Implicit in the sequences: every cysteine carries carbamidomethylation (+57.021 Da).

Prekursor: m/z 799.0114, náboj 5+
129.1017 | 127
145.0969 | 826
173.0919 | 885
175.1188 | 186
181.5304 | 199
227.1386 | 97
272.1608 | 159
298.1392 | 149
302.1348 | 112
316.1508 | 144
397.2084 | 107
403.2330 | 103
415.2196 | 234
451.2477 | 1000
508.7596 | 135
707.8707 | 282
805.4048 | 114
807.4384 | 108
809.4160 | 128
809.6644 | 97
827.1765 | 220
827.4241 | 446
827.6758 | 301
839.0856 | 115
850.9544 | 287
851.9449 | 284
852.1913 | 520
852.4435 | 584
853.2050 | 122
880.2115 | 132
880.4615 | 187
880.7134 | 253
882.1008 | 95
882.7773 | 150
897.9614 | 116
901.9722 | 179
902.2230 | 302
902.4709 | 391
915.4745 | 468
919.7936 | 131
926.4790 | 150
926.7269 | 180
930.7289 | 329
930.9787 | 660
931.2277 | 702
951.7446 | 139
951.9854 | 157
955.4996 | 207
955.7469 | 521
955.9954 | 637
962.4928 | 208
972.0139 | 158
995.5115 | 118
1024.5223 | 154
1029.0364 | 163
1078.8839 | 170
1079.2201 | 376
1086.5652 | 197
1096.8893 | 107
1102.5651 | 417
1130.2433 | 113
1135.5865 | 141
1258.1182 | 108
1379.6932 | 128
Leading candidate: TAVDSLVAYSVKIETNENNLESAKGLLDDLRNDLDR, very strong
PTMs: none | Chemical formula: C169H280N48O63 | Explained intensity: 49% | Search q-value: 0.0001 | Observed mass: 3990.021 Da | Order not shown by the fragments: T1-A2, D4-L6, N16-N18, A23-K24, G25-D28, L30-D33, L34-D35
Explained peaks:
175.1188: y1 +R
403.2330: y3 +LD
451.2477: y7++
508.7596: y8++ +D
707.8707: y12++
807.4384: y14++ +AK
850.9544: y15++ +S
915.4745: y16++ +E
972.0139: y17++ +L
1029.0364: y18++ +N
805.4048: y21+++ +NEN
1258.1182: y22++ +T
839.0856: y22+++
882.1008: y23+++ +E
919.7936: y24+++ +I
962.4928: y25+++ +K
995.5115: y26+++ +V
1024.5223: y27+++ +S
1078.8839: y28+++ +Y
1102.5651: y29+++ +A
1135.5865: y30+++ +V
173.0919: b2 +TA
272.1608: b3 +V
902.4709: b9-H2O
901.9722: b17-H2O++
145.0969: a2
298.1392: internal DSL-H2O
302.1348: internal VDS
316.1508: internal DSL
415.2196: internal VDSL
1079.2201: y28+++ isotope

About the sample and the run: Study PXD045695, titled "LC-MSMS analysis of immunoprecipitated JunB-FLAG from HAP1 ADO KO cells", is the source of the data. Sample origin: Homo sapiens. The sample: strain: HAP1; material: cells; genotype: ADO knockout, transfected with JUNB-FLAG plasmid; health: chronic myelogenous leukemia derived cell line; treatment: non-targeting control siRNA; dose: 25 nM siRNA; medium: IMDM; extract: JUNB-FLAG immunoprecipitation (Flag-Trap), Arg-C digest. Spectra from Orbitrap Eclipse, fragmentation method HCD.